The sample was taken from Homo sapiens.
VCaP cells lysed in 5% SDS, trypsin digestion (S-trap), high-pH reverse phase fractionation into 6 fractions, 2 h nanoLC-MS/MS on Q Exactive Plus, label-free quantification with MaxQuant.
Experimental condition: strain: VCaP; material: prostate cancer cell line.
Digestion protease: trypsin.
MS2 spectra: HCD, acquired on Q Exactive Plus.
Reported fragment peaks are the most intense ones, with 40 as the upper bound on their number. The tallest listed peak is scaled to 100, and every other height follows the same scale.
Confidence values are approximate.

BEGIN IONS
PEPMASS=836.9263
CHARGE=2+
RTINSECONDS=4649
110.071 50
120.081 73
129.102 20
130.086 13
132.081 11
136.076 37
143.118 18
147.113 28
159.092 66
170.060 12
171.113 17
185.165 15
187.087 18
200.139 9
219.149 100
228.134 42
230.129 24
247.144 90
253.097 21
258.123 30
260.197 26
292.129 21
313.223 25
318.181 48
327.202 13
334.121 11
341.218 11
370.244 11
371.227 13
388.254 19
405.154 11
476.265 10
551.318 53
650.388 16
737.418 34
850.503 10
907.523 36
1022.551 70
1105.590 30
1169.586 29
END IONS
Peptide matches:
- FVAWM(ox)N(deam)GLSVYQIK	high, 99%
PTMs: oxidation on M5 and deamidation on N6
Chemical formula: C79H117N17O21S
Precursor error: +3.0 ppm
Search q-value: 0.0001
From protein: Cytoplasmic dynein 1 heavy chain 1 (DYNC1H1, Q14204)
Measured neutral mass: 1671.838 Da
Order not shown by the fragments: F1-V2
Assigned peaks:
- imm. F, 120.081
- y1-H2O, 129.102
- y1-NH3, 130.086
- imm. Y, 136.076
- internal VA-CO, 143.118
- y1, 147.113
- imm. W, 159.092
- internal VA, 171.113
- a2, 219.149
- internal AW-CO, 230.129
- b2, 247.144
- internal AW, 258.123
- y2, 260.197
- internal YQ, 292.129
- b3, 318.181
- internal WM(ox), 334.121
- y3-H2O, 370.244
- y3-NH3, 371.227
- y3, 388.254
- y4, 551.318
- y5, 650.388
- y6, 737.418
- y7, 850.503
- y8, 907.523
- y9, 1022.551
- y10-CH4SO, 1105.590
- y10, 1169.586